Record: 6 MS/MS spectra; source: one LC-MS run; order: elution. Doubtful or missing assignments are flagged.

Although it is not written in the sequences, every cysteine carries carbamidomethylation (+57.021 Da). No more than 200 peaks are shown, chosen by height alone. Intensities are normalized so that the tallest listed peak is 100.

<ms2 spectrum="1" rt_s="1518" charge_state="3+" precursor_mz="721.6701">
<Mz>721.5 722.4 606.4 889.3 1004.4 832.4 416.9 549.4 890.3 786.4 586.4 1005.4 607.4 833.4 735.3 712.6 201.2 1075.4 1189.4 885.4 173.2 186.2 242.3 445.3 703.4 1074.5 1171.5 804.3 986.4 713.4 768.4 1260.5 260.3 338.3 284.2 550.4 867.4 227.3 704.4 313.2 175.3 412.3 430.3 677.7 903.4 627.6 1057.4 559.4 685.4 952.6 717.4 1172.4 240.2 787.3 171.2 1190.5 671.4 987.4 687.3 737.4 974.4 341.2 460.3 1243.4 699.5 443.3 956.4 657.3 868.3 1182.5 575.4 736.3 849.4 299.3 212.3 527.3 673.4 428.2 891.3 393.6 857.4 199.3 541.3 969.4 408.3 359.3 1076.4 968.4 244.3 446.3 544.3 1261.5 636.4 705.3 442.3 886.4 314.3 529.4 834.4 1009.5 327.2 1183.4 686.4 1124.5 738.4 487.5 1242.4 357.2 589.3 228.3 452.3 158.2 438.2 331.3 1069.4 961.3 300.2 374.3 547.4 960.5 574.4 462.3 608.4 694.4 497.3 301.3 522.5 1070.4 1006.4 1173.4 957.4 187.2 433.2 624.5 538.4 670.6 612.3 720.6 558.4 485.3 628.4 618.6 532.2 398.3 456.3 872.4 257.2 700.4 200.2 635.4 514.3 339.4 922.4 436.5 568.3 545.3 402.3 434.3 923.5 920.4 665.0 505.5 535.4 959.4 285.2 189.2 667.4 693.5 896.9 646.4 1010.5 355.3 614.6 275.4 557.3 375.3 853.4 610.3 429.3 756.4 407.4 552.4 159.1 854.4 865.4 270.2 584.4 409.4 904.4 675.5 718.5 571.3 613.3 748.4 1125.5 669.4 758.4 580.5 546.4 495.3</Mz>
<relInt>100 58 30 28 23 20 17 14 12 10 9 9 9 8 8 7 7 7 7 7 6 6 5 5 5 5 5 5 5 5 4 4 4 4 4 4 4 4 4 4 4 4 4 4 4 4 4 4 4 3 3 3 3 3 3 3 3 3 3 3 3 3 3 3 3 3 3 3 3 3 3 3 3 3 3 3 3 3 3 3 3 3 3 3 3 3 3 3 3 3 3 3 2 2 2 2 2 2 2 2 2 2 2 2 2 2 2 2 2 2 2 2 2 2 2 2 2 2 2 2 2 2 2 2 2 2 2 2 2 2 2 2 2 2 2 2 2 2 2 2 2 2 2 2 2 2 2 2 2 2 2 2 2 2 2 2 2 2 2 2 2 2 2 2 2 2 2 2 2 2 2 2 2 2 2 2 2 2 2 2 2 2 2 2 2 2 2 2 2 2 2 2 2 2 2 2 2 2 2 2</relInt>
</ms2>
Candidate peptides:
* VTGTAESGTVANAN[Deamidated]GPEGPNYR: 0.98
Modified residues: deamidation on N14
Precursor mass error: +0.4 ppm
Explained intensity: 34%
Species: Homo sapiens
Measured neutral mass: 2161.988 Da
Peak identities:
ion	m/z
a2	173.2
y1	175.3
b2	201.2
y2	338.3
b4	359.3
y7^2	416.9
b5	430.3
y4	549.4
y4+i	550.4
b6	559.4
y11-H2O^2	586.4
y5	606.4
y5+i	607.4
b7	646.4
b8	703.4
y6	735.3
y6+i	736.3
b9-H2O	786.4
b9-H2O+i	787.3
b9	804.3
y7	832.4
y7+i	833.4
y17^2	867.4
y8	889.3
y8+i	890.3
b10	903.4
b10+i	904.4
b11	974.4
y9	1004.4
y9+i	1005.4
y10	1075.4
y10+i	1076.4
y11	1189.4
y11+i	1190.5
y12	1260.5
y12+i	1261.5

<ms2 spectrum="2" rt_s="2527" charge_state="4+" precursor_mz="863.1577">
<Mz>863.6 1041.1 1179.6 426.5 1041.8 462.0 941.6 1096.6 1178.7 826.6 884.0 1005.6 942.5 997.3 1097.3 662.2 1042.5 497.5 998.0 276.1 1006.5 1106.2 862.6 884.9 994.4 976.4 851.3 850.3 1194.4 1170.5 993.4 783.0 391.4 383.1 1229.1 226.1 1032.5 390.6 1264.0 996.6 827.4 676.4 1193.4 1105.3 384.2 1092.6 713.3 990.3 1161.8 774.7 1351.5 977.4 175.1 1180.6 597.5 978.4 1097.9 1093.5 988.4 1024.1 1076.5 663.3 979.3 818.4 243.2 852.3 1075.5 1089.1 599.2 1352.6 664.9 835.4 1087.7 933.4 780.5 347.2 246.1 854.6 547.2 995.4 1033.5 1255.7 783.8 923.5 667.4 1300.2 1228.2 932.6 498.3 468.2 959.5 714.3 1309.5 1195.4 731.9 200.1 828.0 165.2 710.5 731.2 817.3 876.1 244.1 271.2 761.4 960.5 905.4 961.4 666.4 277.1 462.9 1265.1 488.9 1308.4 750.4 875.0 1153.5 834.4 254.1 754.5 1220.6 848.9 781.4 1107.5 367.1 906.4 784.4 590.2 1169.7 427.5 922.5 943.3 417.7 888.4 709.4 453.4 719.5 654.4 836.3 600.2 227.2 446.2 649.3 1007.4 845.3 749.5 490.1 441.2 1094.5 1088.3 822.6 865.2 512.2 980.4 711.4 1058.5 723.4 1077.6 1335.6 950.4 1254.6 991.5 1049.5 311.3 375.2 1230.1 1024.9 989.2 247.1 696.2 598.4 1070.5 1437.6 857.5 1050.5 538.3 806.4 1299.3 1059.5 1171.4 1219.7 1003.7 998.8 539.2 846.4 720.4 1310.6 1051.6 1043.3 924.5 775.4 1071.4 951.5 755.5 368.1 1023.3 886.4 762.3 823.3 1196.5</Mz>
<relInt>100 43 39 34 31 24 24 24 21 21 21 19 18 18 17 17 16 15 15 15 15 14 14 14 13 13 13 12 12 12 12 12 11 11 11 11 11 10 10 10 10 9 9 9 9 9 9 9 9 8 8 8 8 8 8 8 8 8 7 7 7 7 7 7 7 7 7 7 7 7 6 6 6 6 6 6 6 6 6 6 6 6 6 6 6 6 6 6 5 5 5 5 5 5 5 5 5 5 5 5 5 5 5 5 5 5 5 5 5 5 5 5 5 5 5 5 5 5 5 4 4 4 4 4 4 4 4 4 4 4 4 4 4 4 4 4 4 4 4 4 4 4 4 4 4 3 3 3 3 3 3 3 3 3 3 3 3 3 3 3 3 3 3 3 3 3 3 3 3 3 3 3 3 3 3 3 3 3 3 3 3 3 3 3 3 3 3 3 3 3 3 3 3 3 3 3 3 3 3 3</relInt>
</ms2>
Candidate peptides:
* RLLGPQN[Deamidated]AAAVFQAQDDSGAQDSQQHNSEHAR via the M+2 peak: 0.70
* RLLGPQ[Deamidated]NAAAVFQAQDDSGAQDSQQHNSEHAR via the M+2 peak: 0.15
Species: Homo sapiens
Measured neutral mass: 3448.602 Da (M+2 peak)
Peak identities (first sequence):
ion	m/z
y1	175.1
y2	246.1
y3	383.1
b8^2	426.5
b9^2	462.0
b10^2	497.5
y4	512.2
y5	599.2
y6	713.3
b7	780.5
y15^2	826.6
y7	850.3
y16^2	884.0
b9	922.5
y17^2	941.6
b10	993.4
y18^2	1005.6
y19^2	1041.1
b21^2	1070.5
b11	1092.6
b11+i	1093.5
y20^2	1105.3
y21^2	1178.7
y10	1193.4
y22^2	1228.2
y24^2	1299.3
y11	1308.4

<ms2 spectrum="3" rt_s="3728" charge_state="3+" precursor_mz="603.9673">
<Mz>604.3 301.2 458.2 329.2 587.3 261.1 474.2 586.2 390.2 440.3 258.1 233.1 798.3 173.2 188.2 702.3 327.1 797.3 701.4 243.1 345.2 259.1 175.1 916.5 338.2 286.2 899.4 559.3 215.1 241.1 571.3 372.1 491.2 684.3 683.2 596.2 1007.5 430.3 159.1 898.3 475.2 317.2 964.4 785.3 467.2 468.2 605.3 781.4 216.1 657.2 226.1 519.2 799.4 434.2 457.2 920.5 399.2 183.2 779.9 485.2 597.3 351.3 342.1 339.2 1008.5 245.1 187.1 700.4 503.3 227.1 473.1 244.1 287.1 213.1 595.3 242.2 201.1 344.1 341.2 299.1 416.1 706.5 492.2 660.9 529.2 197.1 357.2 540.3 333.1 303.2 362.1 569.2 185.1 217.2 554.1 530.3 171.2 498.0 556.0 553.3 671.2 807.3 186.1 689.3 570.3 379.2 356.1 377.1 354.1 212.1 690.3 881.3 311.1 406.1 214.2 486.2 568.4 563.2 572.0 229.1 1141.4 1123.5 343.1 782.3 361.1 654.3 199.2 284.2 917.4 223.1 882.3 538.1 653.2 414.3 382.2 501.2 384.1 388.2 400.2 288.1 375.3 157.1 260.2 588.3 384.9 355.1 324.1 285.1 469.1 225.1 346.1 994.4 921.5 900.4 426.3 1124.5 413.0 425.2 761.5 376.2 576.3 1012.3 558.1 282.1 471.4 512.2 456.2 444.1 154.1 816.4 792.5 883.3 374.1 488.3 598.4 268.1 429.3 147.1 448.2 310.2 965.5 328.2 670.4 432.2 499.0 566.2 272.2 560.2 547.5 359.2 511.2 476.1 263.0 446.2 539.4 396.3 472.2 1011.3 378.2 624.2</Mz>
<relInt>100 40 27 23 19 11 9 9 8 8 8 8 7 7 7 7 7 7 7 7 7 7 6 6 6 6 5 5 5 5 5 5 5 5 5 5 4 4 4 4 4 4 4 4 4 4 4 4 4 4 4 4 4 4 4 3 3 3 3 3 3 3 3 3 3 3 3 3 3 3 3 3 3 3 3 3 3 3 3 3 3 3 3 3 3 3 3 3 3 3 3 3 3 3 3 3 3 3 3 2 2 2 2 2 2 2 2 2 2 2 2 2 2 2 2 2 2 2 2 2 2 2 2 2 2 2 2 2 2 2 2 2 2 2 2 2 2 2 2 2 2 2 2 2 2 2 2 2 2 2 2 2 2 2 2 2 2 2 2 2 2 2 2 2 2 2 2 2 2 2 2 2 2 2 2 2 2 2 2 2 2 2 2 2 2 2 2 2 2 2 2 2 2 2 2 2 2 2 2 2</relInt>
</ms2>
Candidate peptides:
* WVLNGVELTNSEEYR via the M+1 peak: 0.85
* WVLN[Deamidated]GVELTNSEEYR: 0.10
Modified residues: none
Explained intensity: 9%
Species: Homo sapiens
Measured neutral mass: 1808.880 Da (M+1 peak)
Peak identities (first sequence):
ion	m/z
immonium W	159.1
y1	175.1
a2	258.1
b2	286.2
y2	338.2
y5^2	342.1
b3	399.2
y3	467.2
y4	596.2
y5	683.2
y6	797.3
b7	798.3
b7+i	799.4
y7	898.3

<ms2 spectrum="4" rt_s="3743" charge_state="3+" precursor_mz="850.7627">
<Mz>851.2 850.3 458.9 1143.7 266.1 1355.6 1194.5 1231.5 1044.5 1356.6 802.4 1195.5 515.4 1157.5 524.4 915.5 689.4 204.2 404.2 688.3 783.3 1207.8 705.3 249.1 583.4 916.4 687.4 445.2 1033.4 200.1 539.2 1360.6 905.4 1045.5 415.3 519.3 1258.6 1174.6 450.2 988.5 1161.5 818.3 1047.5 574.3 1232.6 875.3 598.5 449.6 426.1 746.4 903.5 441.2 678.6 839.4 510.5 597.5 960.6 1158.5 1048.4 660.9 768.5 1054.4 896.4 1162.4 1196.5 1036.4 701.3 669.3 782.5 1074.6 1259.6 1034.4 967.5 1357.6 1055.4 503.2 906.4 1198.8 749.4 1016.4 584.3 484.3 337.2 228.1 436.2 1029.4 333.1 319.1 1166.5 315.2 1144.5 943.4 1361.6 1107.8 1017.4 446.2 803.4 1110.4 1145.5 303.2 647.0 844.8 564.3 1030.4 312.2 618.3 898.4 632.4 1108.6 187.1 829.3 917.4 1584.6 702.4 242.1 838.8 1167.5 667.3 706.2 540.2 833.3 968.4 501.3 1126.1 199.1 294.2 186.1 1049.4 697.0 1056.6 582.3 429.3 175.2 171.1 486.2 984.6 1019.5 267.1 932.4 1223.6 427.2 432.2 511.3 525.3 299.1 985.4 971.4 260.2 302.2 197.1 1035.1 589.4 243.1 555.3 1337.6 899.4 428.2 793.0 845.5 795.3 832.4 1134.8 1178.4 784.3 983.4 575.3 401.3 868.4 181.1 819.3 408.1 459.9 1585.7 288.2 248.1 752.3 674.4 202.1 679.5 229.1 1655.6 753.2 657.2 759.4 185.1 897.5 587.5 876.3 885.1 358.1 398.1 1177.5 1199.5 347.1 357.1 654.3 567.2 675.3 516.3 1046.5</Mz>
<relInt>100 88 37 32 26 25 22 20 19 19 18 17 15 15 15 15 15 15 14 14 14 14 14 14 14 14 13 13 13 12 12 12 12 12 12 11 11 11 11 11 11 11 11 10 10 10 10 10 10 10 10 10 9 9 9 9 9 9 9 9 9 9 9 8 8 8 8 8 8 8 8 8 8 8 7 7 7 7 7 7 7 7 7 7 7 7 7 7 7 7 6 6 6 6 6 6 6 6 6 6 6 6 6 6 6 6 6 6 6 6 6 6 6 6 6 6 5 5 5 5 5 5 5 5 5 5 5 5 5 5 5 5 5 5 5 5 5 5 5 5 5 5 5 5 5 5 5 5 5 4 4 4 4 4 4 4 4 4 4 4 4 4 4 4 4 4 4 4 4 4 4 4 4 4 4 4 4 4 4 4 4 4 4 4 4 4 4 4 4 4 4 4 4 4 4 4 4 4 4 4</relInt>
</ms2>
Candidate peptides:
* NLAHQHQSMFPTLEIDIEGQLK via the M+1 peak: 0.90
Modified residues: none
Explained intensity: 26%
Species: Homo sapiens
Measured neutral mass: 2549.266 Da (M+1 peak)
Peak identities:
ion	m/z
a2	200.1
b2	228.1
y2-H2O	242.1
y2	260.2
b3	299.1
b7^2	415.3
b4	436.2
y4	445.2
b8^2	458.9
b9^2	524.4
b5	564.3
y5	574.3
y5+i	575.3
b15^3	583.4
y6-H2O or y12-H2O^2	669.3
y12^2	678.6
y6	687.4
b12^2	697.0
b6	701.3
y18^3	705.3
y7	802.4
y7+i	803.4
b7	829.3
y8	915.5
b17^2	988.5
b9-H2O	1029.4
y9	1044.5
y9+i	1045.5
b9	1047.5
b9+i	1048.4
y19^2	1126.1
y10	1157.5
y10+i	1158.5
b10-NH3	1177.5
b10	1194.5
b10+i	1195.5
y11	1258.6
y11+i	1259.6
y12	1355.6
y12+i	1356.6

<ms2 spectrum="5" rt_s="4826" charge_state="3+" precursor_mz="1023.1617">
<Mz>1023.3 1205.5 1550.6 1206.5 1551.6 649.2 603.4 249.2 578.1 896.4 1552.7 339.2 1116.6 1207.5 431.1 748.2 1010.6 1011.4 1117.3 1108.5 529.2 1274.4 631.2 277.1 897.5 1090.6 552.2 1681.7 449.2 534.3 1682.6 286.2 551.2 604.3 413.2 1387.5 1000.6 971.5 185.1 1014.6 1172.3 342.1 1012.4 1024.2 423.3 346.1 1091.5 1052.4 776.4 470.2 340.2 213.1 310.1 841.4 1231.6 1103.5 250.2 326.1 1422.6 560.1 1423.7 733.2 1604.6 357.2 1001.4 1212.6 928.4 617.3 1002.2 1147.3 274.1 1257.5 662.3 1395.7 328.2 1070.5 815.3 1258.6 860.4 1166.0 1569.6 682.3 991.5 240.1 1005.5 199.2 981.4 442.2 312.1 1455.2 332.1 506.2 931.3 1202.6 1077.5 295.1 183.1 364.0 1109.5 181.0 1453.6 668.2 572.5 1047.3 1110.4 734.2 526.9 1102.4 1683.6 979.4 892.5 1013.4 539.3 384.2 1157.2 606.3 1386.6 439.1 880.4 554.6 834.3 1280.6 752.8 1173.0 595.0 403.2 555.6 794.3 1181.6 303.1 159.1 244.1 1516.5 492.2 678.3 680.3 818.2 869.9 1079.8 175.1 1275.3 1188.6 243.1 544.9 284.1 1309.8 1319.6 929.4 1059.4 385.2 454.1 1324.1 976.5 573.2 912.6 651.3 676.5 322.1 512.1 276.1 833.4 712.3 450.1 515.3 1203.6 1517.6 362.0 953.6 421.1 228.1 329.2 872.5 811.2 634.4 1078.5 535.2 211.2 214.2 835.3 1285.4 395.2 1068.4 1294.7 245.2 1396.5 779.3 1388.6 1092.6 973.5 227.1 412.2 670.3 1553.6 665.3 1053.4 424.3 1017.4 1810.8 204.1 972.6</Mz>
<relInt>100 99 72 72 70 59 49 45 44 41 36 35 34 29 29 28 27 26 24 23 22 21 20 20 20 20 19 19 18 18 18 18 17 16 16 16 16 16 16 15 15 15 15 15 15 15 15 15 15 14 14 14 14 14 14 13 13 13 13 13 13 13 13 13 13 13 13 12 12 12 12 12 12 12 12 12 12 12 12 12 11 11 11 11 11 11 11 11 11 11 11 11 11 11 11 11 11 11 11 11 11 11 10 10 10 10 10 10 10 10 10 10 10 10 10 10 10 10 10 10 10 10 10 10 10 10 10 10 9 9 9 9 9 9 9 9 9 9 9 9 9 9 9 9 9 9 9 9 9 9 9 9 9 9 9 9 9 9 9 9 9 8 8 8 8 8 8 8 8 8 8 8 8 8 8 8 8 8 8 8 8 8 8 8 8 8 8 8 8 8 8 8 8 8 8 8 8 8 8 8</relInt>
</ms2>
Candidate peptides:
* YLGDASVEPDPLQMPTFPPDYGFPERK via the M+1 peak: 0.90
Modified residues: none
Explained intensity: 27%
Species: Homo sapiens
Measured neutral mass: 3066.463 Da (M+1 peak)
Peak identities:
ion	m/z
a2	249.2
b2	277.1
y2	303.1
b4-H2O	431.1
y4	529.2
y10^2	603.4
y14^2	841.4
y7	896.4
y7+i	897.5
b17^2	931.3
y17^2	1010.6
y8	1011.4
y8+i	1012.4
b10	1047.3
y9	1108.5
y9+i	1109.5
y19^2	1116.6
y10	1205.5
y10+i	1206.5
b12	1257.5
b12+i	1258.6
y23^2	1309.8
y25^2	1395.7
y12	1453.6
y13	1550.6
y13+i	1551.6
y14	1681.7
y14+i	1682.6

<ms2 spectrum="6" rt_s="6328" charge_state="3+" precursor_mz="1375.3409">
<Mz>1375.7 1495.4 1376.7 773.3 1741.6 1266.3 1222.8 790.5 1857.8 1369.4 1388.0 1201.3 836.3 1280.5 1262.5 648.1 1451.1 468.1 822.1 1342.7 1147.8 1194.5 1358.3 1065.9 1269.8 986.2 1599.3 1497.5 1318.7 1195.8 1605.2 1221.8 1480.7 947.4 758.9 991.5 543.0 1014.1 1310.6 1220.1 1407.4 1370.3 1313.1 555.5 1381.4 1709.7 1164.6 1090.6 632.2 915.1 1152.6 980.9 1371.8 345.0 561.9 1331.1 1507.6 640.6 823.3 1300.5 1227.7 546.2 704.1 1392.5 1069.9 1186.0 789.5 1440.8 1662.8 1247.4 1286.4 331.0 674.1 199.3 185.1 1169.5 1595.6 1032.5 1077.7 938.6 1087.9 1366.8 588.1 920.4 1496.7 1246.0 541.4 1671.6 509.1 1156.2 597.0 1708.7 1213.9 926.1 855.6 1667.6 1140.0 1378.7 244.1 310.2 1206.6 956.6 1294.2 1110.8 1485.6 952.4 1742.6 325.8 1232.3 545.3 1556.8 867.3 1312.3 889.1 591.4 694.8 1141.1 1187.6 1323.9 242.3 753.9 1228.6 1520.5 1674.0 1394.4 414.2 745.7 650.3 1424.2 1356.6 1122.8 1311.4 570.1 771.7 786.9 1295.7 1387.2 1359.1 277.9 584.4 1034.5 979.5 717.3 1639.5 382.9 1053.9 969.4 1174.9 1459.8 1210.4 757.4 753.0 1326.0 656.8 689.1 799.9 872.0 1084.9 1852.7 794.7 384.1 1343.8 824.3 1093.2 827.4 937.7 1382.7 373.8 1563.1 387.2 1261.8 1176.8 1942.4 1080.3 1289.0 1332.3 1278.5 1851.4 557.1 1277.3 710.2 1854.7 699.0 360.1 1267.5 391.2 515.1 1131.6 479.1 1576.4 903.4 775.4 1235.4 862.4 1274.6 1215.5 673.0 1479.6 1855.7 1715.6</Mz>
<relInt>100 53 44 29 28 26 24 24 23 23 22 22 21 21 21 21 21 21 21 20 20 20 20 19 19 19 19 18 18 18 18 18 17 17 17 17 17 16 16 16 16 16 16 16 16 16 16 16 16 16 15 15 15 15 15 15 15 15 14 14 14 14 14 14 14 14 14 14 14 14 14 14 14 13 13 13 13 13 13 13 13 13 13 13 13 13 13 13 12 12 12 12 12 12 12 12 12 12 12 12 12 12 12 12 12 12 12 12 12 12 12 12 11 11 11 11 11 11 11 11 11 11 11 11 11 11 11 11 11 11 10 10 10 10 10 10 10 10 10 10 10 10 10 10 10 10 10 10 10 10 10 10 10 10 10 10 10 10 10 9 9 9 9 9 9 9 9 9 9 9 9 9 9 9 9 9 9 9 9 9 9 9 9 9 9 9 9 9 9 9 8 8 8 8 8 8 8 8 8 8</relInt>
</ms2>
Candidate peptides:
* VFYHLGAFEESLNYALGAGDLFNVNDNSEYVETIIAK via the M+1 peak: 0.70
* VFYHLGAFEESLNYALGAGDLFNVN[Deamidated]DNSEYVETIIAK: 0.15
Measured neutral mass: 4123.001 Da (M+1 peak)
Peak identities (first sequence):
ion	m/z
y3	331.0
b8^2	468.1
y5	545.3
b6	717.3
y7	773.3
y10	1152.6
y11	1266.3
y11+i	1267.5
b11	1280.5
b25^2	1371.8
y12	1381.4
y13	1495.4
b13	1507.6
y15	1708.7
y15+i	1709.7
b15	1741.6
b15+i	1742.6
b16	1854.7
y34^2	1857.8

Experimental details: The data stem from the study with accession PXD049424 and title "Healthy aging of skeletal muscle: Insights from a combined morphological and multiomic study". The sample analysed here came from Homo sapiens. Experimental condition: material: skeletal muscle biopsy; clinical group: healthy (no neuromuscular disorder); extract: whole tissue protein lysate, tryptic digest. Proteins were subjected to digestion with trypsin. Measured on Orbitrap Fusion Lumos (HCD). MS2 resolution: low (0.5 m/z tolerance).